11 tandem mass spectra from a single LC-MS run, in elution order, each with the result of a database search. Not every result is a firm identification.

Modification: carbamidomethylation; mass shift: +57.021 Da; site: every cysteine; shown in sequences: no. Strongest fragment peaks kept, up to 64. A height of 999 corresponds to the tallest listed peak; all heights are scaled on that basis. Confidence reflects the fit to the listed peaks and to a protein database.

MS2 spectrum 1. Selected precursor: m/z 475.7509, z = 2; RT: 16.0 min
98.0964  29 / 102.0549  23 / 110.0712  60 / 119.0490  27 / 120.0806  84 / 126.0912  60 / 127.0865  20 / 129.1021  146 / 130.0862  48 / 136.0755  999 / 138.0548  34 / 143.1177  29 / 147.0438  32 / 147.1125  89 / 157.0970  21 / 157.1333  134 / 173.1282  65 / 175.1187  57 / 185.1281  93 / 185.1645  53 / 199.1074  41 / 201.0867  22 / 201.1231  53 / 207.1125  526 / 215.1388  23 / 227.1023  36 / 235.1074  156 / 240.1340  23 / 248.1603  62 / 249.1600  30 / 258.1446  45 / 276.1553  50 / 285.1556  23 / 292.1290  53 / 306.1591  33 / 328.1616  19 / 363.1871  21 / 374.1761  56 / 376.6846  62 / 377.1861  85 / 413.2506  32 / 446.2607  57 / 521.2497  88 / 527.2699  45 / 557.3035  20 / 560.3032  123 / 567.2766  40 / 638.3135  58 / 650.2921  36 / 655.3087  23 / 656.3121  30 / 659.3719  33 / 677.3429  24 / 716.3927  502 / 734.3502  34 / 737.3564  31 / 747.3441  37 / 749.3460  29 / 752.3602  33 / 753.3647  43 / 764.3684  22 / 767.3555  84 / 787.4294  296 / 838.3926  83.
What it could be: {"LAAGAGFSEK": 0.90}
Modified residues: none
Interpreted peaks:
| m/z | ion |
|---|---|
| 102.0549 | imm E |
| 120.0806 | imm F |
| 129.1021 | y1-H2O |
| 130.0862 | y1-NH3 |
| 147.1125 | y1 |
| 157.1333 | a2 |
| 185.1281 | b2 |
| 258.1446 | y2-H2O |
| 276.1553 | y2 |
| 363.1871 | y3 |
| 567.2766 | y5 |
| 638.3135 | y6 |
| 749.3460 | y8-NH3 |

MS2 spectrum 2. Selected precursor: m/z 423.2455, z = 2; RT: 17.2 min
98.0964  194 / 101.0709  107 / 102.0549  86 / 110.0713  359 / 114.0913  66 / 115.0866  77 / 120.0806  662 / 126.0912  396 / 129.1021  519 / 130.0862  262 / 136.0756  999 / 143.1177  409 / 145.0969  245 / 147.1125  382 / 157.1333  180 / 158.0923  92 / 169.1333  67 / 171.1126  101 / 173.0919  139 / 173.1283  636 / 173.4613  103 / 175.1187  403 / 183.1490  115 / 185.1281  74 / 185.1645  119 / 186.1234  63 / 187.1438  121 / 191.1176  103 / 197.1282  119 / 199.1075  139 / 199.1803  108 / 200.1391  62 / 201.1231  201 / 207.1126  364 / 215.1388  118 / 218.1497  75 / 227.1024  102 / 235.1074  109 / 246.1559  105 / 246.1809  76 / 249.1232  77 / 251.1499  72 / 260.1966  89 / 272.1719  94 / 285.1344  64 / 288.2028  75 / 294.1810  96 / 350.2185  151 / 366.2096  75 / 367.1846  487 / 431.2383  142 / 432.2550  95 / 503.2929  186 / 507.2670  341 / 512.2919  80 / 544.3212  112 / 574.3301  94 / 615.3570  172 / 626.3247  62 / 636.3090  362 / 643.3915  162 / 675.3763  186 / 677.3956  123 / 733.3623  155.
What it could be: {"GITAASLGR": 0.80}
Interpreted peaks:
| m/z | ion |
|---|---|
| 143.1177 | a2 |
| 158.0923 | y1-NH3 |
| 171.1126 | b2 |
| 175.1187 | y1 |
| 432.2550 | y4 |
| 503.2929 | y5 |
| 574.3301 | y6 |
| 675.3763 | y7 |

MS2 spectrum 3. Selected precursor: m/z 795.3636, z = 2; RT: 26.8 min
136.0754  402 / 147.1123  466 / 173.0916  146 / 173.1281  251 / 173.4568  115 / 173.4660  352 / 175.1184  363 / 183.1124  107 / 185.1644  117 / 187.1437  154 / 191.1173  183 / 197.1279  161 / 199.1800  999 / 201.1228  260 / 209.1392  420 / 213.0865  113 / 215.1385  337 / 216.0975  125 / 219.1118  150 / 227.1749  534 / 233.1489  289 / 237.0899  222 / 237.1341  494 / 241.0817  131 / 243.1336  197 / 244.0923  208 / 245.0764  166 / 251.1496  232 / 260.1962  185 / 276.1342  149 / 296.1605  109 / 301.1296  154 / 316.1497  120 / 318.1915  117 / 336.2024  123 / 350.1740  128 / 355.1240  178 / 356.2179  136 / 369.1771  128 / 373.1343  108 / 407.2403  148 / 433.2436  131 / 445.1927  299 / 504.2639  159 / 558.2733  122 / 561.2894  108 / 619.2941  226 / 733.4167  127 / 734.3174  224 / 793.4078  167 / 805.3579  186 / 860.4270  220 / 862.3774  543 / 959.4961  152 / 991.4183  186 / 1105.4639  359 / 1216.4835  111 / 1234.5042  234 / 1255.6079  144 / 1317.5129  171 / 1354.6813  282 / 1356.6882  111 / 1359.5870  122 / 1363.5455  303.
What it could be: {"LLEENDGADDEELK": 0.90}
Modified residues: none
Interpreted peaks:
| m/z | ion |
|---|---|
| 147.1123 | y1 |
| 199.1800 | a2 |
| 227.1749 | b2 |
| 244.0923 | internal DGA |
| 260.1962 | y2 |
| 355.1240 | internal EEN-H2O |
| 356.2179 | b3 |
| 373.1343 | internal EEN |
| 991.4183 | y9 |
| 1105.4639 | y10 |
| 1216.4835 | y11-H2O |
| 1234.5042 | y11 |
| 1363.5455 | y12 |

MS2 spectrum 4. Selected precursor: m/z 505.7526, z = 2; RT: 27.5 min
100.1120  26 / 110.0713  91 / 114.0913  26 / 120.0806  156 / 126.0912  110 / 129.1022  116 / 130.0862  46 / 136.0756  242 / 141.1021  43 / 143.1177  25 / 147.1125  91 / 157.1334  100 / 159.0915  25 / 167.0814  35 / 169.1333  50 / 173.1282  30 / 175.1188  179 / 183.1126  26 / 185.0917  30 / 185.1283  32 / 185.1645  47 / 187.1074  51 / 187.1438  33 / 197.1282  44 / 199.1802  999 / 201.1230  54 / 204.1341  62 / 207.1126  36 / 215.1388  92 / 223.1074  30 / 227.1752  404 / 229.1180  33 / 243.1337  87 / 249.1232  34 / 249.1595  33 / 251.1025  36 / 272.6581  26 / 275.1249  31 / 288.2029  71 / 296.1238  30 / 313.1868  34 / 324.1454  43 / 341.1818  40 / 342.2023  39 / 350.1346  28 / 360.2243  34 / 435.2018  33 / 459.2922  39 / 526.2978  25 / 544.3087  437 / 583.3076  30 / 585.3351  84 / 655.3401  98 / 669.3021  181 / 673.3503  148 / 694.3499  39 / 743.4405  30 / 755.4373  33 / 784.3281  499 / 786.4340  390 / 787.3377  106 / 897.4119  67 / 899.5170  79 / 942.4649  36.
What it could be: {"LIDYAMER": 0.60}
Interpreted peaks:
| m/z | ion |
|---|---|
| 136.0756 | imm Y |
| 175.1188 | y1 |
| 199.1802 | a2 |
| 201.1230 | internal ID-CO |
| 227.1752 | b2 |
| 229.1180 | internal ID |
| 342.2023 | b3 |
| 350.1346 | internal DYA |
| 435.2018 | y3 |
| 669.3021 | y5 |
| 784.3281 | y6 |
| 897.4119 | y7 |

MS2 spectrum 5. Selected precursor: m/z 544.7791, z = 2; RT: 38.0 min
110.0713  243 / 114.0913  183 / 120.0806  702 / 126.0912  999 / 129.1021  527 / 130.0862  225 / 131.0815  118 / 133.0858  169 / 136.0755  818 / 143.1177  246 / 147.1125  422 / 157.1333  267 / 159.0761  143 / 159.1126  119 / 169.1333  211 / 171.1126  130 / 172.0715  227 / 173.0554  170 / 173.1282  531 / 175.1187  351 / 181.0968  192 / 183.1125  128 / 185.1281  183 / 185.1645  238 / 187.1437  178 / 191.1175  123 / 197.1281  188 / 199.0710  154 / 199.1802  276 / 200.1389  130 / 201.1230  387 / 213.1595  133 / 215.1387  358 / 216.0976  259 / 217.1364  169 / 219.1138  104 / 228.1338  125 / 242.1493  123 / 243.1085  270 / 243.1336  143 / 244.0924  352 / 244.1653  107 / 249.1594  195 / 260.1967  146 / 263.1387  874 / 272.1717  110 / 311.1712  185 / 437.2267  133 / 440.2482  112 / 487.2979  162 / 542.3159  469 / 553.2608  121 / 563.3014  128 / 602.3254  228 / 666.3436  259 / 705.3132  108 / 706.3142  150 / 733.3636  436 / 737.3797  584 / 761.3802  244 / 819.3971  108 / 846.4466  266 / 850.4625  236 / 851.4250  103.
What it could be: {"GNALMDLAQR": 0.85}
Modified residues: none
Interpreted peaks:
| m/z | ion |
|---|---|
| 172.0715 | b2 |
| 175.1187 | y1 |
| 243.1085 | b3 |
| 487.2979 | y4 |
| 602.3254 | y5 |
| 733.3636 | y6 |
| 846.4466 | y7 |

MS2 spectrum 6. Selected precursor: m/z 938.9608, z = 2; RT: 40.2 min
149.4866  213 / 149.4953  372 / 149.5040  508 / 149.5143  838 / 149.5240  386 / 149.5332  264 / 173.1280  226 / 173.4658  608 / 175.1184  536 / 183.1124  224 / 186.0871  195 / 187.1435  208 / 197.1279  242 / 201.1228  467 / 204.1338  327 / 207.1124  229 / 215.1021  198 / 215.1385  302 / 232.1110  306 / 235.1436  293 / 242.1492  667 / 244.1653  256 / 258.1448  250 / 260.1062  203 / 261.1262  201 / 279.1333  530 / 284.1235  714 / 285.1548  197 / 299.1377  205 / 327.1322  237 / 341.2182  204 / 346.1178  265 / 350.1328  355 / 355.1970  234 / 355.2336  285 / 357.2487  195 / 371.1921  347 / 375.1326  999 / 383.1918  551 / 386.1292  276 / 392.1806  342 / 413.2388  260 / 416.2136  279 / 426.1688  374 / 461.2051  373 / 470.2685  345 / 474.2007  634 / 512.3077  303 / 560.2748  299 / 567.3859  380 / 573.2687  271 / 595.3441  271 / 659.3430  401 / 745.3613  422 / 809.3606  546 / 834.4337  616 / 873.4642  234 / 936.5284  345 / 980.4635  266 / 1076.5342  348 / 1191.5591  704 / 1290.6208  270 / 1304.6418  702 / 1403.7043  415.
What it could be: no confident match

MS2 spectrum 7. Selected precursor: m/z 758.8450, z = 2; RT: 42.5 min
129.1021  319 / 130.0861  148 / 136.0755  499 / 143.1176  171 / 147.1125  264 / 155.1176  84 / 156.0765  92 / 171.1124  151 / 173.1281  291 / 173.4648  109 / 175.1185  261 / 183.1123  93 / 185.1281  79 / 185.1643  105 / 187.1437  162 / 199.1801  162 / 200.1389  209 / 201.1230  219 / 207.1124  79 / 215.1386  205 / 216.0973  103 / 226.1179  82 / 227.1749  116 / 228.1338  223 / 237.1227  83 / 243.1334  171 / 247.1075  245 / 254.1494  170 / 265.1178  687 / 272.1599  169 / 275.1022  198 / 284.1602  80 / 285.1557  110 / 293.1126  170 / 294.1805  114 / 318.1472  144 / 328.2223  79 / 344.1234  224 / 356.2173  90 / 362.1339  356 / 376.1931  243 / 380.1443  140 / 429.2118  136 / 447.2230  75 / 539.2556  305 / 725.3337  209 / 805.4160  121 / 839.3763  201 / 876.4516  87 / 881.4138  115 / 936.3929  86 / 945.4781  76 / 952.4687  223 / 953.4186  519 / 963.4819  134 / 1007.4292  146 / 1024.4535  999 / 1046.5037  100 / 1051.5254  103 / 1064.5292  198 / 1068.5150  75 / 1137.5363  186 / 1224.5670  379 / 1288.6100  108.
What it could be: unknown

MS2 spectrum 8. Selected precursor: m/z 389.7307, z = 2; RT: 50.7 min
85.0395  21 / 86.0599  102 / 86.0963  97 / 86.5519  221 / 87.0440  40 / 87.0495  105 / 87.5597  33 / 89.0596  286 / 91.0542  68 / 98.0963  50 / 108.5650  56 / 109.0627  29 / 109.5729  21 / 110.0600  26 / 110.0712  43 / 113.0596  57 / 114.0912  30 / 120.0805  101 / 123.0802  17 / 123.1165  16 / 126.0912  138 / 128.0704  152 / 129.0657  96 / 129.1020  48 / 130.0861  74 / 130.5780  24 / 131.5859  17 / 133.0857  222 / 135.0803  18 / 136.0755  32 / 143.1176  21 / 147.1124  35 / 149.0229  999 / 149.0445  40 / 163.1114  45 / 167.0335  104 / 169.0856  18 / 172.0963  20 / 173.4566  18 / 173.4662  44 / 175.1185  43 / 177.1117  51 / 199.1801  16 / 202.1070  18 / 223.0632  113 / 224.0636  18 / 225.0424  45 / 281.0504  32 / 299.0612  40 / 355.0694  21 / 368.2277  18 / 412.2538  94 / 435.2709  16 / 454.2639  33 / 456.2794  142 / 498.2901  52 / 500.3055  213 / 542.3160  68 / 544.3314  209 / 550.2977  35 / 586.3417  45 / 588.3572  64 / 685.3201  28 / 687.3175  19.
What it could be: no reliable match

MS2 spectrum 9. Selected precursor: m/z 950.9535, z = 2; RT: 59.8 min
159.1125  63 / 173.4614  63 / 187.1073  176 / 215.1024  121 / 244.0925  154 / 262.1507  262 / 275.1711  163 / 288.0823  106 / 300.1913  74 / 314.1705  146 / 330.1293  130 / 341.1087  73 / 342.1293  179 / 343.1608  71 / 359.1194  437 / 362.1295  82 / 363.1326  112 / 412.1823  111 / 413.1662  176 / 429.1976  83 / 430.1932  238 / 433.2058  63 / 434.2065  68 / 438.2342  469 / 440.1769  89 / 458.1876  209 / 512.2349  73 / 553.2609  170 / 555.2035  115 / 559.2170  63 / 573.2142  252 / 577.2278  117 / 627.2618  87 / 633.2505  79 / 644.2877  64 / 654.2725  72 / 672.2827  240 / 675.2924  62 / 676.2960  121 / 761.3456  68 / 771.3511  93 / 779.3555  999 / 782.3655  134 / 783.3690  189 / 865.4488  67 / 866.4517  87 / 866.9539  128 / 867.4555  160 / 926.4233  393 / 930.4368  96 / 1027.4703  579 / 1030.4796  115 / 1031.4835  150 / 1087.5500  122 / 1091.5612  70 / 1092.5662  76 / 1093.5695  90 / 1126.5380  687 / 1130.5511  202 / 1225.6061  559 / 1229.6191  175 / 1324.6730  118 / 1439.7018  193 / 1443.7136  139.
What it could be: none found

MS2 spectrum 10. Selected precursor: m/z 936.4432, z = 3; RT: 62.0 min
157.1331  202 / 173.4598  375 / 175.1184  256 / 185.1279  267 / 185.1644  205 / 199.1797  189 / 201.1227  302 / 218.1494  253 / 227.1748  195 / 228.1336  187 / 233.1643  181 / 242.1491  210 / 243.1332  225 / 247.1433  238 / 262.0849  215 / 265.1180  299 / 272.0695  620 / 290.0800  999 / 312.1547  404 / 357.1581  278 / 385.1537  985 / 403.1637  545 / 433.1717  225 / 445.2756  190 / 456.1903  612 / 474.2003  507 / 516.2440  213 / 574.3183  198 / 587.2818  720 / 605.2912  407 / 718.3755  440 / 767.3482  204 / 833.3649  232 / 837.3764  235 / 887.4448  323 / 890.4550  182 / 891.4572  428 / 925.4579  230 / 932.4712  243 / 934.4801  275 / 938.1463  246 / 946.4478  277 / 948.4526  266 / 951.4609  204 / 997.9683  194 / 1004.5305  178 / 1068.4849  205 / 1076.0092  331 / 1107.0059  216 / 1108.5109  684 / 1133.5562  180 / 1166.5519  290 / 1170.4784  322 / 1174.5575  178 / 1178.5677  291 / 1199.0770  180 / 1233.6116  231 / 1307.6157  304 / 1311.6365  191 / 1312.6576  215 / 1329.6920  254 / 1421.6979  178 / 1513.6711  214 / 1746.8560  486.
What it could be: no confident match

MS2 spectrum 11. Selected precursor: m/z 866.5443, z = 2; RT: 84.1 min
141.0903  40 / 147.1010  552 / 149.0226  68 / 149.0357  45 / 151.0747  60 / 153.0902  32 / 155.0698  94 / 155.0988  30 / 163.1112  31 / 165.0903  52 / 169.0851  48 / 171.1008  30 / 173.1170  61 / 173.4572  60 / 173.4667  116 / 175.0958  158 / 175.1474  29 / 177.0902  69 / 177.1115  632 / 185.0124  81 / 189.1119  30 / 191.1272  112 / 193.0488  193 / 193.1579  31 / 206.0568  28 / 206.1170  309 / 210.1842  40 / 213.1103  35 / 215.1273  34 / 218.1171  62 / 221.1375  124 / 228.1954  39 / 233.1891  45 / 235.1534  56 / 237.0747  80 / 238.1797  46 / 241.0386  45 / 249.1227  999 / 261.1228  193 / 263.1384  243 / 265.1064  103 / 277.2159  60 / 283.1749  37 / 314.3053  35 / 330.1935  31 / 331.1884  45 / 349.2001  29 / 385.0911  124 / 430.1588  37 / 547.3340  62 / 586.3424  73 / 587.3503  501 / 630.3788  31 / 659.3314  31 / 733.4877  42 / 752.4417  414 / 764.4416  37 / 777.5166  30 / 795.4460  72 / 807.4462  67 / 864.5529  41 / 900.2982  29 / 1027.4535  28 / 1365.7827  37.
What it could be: not identified

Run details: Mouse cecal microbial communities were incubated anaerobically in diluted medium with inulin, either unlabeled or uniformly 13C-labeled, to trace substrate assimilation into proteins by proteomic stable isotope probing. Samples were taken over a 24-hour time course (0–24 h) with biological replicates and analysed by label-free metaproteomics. Protease: trypsin. MS2 spectra: HCD, acquired on Orbitrap Fusion.